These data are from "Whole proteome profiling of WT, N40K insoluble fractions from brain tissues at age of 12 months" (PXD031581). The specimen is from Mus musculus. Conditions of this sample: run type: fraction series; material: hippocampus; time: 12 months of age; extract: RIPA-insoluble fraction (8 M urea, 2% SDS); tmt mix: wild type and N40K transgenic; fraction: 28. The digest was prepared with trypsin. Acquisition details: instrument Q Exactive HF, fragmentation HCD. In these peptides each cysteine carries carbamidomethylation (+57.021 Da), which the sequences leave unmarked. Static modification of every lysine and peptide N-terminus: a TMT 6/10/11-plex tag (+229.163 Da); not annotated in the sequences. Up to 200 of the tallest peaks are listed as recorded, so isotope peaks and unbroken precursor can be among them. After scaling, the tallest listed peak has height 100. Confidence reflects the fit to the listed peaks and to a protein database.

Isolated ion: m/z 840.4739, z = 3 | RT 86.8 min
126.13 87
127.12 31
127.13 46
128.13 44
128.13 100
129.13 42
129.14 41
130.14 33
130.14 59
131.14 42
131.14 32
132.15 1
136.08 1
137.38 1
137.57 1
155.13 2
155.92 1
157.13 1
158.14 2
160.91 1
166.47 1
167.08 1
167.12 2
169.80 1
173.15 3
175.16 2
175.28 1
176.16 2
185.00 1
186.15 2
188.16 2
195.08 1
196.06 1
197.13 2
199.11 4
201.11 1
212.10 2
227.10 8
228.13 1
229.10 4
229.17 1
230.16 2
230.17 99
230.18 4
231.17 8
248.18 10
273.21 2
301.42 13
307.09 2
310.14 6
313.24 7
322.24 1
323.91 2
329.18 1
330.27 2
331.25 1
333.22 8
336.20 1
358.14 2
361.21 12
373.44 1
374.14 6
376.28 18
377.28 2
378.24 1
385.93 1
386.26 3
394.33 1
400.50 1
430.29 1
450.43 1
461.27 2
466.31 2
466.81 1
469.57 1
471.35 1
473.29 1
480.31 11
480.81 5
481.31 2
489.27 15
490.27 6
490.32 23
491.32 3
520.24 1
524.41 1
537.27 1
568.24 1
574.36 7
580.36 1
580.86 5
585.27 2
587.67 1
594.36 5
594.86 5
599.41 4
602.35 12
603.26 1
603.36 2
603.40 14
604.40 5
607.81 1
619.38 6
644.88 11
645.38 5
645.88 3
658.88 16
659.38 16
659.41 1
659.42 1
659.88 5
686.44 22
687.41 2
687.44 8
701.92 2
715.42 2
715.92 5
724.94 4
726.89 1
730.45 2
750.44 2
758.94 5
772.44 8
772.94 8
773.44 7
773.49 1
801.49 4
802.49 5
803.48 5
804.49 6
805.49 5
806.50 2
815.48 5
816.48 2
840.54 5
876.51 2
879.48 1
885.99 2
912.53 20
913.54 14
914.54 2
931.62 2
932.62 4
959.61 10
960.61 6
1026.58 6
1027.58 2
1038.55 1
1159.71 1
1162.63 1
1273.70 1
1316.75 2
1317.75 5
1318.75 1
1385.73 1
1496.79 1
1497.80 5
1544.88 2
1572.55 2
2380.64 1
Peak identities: reporter ion 126.13, reporter ion 127.12, reporter ion 127.13, reporter ion 128.13, reporter ion 128.13, reporter ion 129.13, reporter ion 129.14, reporter ion 130.14, reporter ion 130.14, reporter ion 131.14, reporter ion 131.14, reporter ion M+1 132.15, cleaved tag 230.17, cleaved tag M+1 231.17, a1 333.22, internal PME 358.14, b1 361.21, internal PEM[+15.9949] 374.14, y1 376.28, y1 M+1 377.28, a2 461.27, y2-NH3 473.29, b4(2+) 480.31, b4(2+) M+1 480.81, b4(2+) M+2 481.31, b2 489.27, b2 M+1 490.27, y2 490.32, y2 M+1 491.32, a3 574.36, internal PMEIN 585.27, b6(2+) 594.36, b6(2+) M+1 594.86, internal QLK 599.41, b3 602.35, b3 M+1 603.36, y3 603.40, y3 M+1 604.40, b7(2+) 658.88, b7(2+) M+1 659.38, b7(2+) M+2 659.88, y4-CH4SO 686.44, y4-CH4SO M+1 687.44, b8(2+) 715.42, y4 750.44, b9(2+) 772.44, b9(2+) M+1 772.94, b9(2+) M+2 773.44, y5-CH4SO 815.48, y5-CH4SO M+1 816.48, y5 879.48, y6-CH4SO 912.53, y6-CH4SO M+1 913.54, y6-CH4SO M+2 914.54, a4 931.62, b4 959.61, b4 M+1 960.61, y7-CH4SO 1026.58, y7-CH4SO M+1 1027.58, b7 1316.75, y11-CH4SO 1496.79
Ranked matches:
* MQLKPMEINPEM[+15.9949]LNK 99%
Mods: oxidation on M12
Precursor mass error: +2.7 ppm
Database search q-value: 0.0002
Protein: Ubiquitin carboxyl-terminal hydrolase isozyme L1 (Uchl1, Q9R0P9)
Neutral mass: 2518.400 Da